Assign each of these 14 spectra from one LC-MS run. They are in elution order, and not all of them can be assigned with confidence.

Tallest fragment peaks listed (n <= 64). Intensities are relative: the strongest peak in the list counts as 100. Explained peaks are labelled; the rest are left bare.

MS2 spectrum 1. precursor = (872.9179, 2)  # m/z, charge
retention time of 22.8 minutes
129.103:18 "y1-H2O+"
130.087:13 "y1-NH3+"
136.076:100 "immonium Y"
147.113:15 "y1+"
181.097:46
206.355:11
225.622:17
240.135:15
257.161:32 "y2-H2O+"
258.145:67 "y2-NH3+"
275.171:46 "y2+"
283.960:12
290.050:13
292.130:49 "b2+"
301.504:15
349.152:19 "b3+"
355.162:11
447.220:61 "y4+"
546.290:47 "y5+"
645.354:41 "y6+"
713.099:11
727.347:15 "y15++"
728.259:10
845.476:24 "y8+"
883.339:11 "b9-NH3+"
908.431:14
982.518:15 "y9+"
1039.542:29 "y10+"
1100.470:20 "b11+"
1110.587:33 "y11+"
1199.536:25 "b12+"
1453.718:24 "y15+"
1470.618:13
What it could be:
1. YQGGNN(+0.98)AGHTVVVGDQK, low
2. YQGGN(+0.98)NAGHTVVVGDQK, very low
The fragments leave the site open.
Taxon: Streptomyces peucetius

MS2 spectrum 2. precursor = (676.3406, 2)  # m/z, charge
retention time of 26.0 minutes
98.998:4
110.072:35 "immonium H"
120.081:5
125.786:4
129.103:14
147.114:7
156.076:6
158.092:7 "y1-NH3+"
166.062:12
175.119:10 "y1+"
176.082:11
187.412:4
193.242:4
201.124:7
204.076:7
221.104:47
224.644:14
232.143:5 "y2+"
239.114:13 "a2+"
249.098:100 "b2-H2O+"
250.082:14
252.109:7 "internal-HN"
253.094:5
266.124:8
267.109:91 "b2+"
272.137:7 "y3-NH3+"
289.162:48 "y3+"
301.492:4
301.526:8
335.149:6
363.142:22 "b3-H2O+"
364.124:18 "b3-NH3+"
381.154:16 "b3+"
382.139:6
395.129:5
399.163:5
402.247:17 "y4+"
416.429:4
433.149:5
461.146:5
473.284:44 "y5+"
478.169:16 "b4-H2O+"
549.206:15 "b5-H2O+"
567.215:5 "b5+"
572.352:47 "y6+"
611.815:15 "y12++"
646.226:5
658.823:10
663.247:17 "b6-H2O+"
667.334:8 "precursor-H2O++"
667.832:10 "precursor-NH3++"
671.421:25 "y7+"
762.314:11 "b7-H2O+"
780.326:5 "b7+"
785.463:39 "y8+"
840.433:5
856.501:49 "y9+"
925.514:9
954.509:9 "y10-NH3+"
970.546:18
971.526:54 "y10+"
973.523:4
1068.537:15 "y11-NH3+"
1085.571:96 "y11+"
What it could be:
1. EHNN(+0.98)ANVVAIGGR, high
Taxon: Streptomyces peucetius

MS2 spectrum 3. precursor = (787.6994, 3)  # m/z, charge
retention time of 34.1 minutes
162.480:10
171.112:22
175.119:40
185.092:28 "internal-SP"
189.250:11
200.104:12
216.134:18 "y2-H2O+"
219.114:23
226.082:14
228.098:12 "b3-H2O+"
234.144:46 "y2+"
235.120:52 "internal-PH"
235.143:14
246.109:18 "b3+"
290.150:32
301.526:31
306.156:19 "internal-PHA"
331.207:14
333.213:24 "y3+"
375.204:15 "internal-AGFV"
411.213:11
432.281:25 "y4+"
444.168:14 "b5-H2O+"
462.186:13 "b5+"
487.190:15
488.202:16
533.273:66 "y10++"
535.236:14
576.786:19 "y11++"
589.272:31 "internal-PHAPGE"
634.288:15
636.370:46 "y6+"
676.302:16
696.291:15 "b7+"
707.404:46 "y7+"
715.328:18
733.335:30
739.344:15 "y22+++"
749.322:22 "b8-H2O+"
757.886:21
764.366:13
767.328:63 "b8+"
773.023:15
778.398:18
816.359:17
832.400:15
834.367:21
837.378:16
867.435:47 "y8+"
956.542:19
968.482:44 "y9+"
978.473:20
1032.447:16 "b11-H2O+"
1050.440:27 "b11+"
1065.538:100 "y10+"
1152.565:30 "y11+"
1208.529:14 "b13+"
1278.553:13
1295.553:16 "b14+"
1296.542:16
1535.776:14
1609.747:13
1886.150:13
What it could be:
1. SGTTDPHAPGESASPTC(+57.02)AGFVVSK picked at isotope +1, very high
Taxon: Streptomyces peucetius

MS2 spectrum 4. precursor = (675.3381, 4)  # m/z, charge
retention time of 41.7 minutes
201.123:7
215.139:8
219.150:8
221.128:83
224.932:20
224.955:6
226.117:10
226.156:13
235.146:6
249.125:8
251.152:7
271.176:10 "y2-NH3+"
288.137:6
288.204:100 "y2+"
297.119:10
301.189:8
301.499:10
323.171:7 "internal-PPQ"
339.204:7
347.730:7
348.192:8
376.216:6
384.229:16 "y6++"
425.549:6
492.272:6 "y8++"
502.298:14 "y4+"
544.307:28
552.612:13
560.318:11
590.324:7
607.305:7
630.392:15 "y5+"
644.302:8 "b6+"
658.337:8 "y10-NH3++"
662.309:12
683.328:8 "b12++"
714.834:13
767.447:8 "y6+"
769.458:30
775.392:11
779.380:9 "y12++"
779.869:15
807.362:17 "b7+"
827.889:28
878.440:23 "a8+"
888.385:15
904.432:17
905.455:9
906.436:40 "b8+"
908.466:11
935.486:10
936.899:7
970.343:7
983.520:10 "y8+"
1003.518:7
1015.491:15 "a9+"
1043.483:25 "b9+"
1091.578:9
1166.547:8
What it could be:
1. DGRDTVYVHPPQWYTDHKVDLR picked at isotope +1, very high

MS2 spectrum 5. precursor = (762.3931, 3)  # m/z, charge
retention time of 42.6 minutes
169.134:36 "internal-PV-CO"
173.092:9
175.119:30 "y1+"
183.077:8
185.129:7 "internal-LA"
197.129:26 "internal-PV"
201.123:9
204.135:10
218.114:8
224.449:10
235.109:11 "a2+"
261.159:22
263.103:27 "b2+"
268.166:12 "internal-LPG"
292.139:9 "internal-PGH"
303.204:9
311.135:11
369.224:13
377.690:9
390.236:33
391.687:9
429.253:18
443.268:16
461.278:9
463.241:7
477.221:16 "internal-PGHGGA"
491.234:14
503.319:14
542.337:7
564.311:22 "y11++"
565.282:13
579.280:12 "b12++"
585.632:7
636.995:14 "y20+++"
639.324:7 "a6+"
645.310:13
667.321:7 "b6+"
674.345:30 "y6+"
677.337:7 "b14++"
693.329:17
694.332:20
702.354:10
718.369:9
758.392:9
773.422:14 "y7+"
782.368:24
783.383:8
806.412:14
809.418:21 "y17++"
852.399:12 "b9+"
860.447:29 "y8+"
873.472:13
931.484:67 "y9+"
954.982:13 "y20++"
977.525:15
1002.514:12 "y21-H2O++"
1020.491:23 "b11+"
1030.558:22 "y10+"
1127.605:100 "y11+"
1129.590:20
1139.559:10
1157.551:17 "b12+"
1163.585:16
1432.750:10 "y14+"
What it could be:
1. FDLPGHGGAPAHPVASVGELAER picked at isotope +1, very high

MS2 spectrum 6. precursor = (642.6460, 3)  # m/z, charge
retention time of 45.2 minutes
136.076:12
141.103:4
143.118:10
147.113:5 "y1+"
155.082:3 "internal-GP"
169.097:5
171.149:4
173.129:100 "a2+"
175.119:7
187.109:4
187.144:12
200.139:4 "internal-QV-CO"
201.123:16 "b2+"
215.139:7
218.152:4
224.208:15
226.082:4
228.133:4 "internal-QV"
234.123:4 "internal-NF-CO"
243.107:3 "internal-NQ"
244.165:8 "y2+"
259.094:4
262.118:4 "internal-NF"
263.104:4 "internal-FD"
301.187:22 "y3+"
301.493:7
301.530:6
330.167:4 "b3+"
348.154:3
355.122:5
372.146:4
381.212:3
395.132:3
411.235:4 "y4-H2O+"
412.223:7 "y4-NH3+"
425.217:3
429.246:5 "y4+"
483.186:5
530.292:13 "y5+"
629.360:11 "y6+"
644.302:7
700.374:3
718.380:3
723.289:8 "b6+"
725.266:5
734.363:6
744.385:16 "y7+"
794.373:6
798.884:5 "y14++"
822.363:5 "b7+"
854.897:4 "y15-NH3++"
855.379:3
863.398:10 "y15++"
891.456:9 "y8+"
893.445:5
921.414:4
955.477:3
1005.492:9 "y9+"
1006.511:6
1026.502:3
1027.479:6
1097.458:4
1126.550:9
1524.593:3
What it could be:
1. SLEENQVVNFDVTQGPK and a sodium ion in place of a proton (+21.982 Da), position not fixed by the fragments, high
Taxon: Streptomyces peucetius

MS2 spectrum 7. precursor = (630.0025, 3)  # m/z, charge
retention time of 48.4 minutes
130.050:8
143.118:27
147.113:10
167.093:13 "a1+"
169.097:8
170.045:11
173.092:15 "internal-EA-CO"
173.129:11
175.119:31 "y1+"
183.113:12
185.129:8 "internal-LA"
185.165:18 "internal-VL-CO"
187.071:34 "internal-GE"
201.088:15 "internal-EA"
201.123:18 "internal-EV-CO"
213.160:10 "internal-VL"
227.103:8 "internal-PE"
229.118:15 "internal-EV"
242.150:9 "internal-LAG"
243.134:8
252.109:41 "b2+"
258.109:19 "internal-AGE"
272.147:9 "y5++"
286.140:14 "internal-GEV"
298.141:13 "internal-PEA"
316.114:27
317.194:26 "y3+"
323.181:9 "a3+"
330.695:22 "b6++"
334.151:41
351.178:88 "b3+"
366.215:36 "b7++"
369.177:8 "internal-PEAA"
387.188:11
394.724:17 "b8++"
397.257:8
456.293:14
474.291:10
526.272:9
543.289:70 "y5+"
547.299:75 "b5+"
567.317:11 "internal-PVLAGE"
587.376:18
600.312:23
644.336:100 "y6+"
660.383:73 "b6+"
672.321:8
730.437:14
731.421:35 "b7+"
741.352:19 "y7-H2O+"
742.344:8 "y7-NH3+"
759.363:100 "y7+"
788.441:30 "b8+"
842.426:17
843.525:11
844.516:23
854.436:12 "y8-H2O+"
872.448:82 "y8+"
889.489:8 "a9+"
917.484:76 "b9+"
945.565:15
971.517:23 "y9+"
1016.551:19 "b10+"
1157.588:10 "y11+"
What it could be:
1. H(+57.02)GVPVLAGEVIDTPEAAR, low
2. (+57.02)-HGVPVLAGEVIDTPEAAR, very low
The fragments leave the site open.

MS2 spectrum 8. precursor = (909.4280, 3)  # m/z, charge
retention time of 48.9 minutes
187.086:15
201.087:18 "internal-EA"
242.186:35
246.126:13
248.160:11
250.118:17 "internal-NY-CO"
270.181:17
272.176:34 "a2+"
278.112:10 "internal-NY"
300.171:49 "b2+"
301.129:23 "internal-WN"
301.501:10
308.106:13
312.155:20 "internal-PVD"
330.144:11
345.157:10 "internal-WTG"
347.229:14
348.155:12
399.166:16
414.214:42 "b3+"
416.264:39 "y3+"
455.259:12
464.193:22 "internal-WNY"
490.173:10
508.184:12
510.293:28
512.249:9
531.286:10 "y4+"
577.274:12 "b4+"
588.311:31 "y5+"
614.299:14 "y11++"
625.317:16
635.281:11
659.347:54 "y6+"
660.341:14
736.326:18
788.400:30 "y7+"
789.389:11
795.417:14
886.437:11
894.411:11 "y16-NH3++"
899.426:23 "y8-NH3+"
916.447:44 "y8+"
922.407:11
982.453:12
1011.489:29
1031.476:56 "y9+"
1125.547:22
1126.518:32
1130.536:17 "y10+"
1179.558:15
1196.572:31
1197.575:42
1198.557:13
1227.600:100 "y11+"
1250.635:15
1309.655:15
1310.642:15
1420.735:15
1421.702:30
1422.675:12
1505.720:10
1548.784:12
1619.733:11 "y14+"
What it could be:
1. IWNYWTGGKDNYPVDQEAGDQIR picked at isotope +1, high
2. IWNYWTGGKDN(+0.98)YPVDQEAGDQIR, very low
The 1 Da shift has two readings: isotope or deamidation.

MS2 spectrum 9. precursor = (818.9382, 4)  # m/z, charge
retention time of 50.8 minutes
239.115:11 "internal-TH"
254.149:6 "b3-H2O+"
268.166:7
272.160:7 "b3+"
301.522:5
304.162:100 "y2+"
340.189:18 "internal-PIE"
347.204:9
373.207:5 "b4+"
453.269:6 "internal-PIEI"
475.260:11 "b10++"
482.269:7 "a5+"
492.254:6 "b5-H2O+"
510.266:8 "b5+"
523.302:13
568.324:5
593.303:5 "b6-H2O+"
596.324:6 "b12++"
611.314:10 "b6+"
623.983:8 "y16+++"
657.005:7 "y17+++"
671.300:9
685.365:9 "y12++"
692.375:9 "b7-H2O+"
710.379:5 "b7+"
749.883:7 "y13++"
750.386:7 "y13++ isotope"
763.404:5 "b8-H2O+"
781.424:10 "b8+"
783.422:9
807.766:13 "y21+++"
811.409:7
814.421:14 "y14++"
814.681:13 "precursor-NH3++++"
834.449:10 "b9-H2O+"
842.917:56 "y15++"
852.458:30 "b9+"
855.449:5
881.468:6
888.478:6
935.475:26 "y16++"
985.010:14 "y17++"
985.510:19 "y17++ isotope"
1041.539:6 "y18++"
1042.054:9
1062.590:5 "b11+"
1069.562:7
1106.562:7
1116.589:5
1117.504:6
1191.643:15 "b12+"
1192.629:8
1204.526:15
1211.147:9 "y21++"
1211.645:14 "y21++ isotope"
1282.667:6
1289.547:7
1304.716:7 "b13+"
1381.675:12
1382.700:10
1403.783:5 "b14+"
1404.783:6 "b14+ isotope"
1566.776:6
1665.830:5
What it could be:
1. GTLTHTVAAPIEIVK(+57.02)GEEGVLNVTRPNDER, moderate

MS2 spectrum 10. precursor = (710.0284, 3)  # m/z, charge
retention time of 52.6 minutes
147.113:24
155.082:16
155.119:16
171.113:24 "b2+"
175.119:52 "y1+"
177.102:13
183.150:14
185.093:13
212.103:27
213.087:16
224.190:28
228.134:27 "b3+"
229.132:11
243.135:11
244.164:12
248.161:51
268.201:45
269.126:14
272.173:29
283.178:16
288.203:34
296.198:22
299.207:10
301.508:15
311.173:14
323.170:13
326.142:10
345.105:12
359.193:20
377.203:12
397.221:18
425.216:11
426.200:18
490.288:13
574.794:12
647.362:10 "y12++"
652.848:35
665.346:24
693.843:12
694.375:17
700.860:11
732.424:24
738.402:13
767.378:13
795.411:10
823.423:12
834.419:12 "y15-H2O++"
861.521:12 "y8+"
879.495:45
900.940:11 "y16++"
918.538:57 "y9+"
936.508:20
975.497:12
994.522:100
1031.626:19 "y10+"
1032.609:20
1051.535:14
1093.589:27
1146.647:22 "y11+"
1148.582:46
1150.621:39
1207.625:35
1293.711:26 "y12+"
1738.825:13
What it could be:
1. AVGVDDNYFDLGGTSLSIKR picked at isotope +1, high

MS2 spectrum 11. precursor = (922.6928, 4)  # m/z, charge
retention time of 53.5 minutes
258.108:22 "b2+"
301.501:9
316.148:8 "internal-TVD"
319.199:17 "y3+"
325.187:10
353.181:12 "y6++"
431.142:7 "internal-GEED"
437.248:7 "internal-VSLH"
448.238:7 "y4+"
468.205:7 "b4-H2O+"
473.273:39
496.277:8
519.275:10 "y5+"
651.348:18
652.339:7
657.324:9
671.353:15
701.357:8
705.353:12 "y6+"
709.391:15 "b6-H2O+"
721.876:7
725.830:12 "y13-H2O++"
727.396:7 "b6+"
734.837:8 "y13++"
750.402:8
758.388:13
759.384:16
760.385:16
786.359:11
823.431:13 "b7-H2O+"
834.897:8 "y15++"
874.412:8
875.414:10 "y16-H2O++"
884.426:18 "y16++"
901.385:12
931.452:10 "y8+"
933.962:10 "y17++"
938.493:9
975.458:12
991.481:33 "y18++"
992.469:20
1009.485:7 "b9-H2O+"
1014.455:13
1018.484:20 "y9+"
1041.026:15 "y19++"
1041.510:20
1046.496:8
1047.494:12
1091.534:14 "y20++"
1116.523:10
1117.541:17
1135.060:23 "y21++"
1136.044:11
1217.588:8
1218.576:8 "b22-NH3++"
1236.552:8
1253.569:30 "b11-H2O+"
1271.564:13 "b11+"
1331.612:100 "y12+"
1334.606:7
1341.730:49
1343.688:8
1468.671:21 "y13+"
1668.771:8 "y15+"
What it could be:
1. EQIDKLNGEEDFSTVDVVSLHPTDSPEWAETAK picked at isotope +1, very high

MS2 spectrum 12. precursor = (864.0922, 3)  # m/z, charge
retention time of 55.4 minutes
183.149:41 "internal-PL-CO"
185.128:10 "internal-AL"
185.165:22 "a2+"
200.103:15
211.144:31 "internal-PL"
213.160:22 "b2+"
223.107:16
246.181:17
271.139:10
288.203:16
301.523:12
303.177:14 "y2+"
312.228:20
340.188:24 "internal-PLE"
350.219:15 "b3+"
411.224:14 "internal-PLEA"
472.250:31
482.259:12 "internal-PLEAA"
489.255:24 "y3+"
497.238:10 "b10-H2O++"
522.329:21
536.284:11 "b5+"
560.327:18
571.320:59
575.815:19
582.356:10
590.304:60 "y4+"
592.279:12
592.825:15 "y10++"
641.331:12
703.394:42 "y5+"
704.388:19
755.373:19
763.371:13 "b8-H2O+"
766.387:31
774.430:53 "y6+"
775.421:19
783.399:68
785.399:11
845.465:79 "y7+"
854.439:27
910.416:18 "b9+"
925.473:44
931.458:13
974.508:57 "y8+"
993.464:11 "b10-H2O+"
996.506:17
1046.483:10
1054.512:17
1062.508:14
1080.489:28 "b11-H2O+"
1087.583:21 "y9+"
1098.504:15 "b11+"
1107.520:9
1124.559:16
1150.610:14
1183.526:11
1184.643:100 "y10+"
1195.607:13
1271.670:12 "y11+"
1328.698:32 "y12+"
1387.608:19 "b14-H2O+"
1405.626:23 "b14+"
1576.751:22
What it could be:
1. LVHGESGTETSYGSPLEAALTWQR picked at isotope +1, very high

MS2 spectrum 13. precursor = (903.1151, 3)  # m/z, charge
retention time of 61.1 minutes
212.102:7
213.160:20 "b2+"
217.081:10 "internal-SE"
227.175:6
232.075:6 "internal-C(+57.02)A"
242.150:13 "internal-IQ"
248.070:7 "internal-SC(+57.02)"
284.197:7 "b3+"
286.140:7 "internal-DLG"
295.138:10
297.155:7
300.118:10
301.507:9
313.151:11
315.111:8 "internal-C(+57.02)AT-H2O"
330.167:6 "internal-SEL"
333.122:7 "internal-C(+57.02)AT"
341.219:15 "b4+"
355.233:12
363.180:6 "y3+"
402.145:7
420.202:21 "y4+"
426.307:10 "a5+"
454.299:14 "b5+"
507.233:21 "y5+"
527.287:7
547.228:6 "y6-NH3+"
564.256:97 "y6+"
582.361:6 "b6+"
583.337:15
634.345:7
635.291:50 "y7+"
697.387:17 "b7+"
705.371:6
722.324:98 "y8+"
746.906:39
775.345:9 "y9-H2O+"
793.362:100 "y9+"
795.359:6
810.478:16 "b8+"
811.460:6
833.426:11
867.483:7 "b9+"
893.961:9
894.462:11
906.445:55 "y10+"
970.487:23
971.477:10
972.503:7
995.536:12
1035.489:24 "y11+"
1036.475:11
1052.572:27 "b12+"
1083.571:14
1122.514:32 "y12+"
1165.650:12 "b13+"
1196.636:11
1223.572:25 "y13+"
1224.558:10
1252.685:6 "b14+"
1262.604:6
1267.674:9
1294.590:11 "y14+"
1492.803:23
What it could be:
1. LVAGIQDLGGAGLSC(+57.02)ATSELASAGSGGMR picked at isotope +1, very high
Taxon: Streptomyces peucetius

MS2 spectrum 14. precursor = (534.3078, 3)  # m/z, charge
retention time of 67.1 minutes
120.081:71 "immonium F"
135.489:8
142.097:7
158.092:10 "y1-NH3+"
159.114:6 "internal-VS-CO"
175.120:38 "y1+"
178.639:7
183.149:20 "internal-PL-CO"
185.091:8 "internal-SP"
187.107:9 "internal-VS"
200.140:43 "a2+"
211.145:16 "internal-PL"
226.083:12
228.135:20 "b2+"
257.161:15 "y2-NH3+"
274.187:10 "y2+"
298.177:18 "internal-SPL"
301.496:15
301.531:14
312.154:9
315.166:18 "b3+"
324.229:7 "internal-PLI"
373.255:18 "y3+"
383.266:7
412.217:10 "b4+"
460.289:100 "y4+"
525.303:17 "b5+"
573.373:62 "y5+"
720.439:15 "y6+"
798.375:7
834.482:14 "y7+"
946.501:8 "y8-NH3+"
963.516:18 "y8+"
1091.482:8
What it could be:
1. (+57.02)-AVSPLIENFLSVVR, moderate

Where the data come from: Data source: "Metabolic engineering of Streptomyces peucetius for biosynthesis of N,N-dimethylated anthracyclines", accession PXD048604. Taxon: Streptomyces peucetius subsp. caesius. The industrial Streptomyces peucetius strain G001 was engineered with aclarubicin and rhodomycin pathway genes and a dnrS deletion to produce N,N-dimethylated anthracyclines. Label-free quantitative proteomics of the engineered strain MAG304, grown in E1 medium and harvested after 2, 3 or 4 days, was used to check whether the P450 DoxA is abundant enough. The digestion used trypsin. Fragmentation by HCD; spectra measured on Q Exactive HF.